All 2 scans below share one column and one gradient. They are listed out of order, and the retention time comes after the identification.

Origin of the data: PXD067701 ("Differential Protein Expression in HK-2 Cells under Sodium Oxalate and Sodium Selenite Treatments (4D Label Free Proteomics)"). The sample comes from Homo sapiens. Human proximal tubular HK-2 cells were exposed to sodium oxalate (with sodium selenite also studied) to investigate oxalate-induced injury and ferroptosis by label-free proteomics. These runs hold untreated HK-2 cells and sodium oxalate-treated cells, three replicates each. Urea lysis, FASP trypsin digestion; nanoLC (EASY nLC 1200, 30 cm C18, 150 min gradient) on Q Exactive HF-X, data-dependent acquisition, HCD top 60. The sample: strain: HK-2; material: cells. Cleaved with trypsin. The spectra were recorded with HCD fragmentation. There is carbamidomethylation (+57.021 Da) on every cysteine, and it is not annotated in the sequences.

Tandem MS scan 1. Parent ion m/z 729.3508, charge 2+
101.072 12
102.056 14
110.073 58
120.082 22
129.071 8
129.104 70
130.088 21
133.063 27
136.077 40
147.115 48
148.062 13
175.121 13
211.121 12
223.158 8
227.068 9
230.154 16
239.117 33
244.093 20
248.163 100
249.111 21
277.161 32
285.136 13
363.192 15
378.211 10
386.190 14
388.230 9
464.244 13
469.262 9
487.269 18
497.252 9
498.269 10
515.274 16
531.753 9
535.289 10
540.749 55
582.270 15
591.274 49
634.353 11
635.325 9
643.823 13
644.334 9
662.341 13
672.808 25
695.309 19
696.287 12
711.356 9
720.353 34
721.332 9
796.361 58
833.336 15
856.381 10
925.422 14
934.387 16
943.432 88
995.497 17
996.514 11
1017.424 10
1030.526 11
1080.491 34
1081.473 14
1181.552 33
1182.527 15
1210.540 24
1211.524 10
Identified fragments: [(147.12, "y1"), (248.16, "y2"), (363.19, "y3"), (464.24, "y4"), (695.31, "y6"), (796.36, "y7"), (943.43, "y8"), (1080.49, "y9"), (540.75, "y9^2"), (591.27, "y10^2"), (672.81, "y11^2"), (277.16, "b2"), (378.21, "b3"), (662.34, "b5"), (1210.54, "b10"), (129.10, "y1-H2O"), (130.09, "y1-NH3"), (230.15, "y2-H2O"), (925.42, "y8-H2O"), (582.27, "y10-H2O^2"), (497.25, "b4-H2O"), (644.33, "b5-H2O"), (211.12, "int TH-CO"), (239.12, "int TH"), (285.14, "int HF"), (386.19, "int THF"), (110.07, "immonium H"), (120.08, "immonium F"), (136.08, "immonium Y")]
Match: IYTHFTCATDTK - high
Recorded at 18.9 min

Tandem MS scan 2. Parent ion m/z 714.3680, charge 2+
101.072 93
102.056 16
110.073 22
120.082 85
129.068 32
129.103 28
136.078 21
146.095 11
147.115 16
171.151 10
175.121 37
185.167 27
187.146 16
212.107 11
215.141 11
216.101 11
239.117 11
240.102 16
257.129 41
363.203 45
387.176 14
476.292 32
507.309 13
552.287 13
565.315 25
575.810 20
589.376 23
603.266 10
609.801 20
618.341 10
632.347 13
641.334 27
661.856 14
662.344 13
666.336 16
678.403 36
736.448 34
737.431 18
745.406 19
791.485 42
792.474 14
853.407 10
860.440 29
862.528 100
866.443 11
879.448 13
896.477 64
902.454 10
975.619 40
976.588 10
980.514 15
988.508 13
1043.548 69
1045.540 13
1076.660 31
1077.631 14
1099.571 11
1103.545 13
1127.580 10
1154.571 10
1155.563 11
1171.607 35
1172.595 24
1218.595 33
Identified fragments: [(175.12, "y1"), (363.20, "y3"), (476.29, "y4"), (589.38, "y5"), (736.45, "y6"), (896.48, "y7"), (1043.55, "y8"), (1171.61, "y9"), (129.07, "b2"), (257.13, "b3"), (879.45, "y7-NH3"), (1154.57, "y9-NH3"), (641.33, "y10-H2O^2"), (239.12, "b3-H2O"), (240.10, "b3-NH3"), (101.07, "a2"), (120.08, "immonium F")]
Match: GAQQFCFLLSTR - high
Recorded at 78.3 min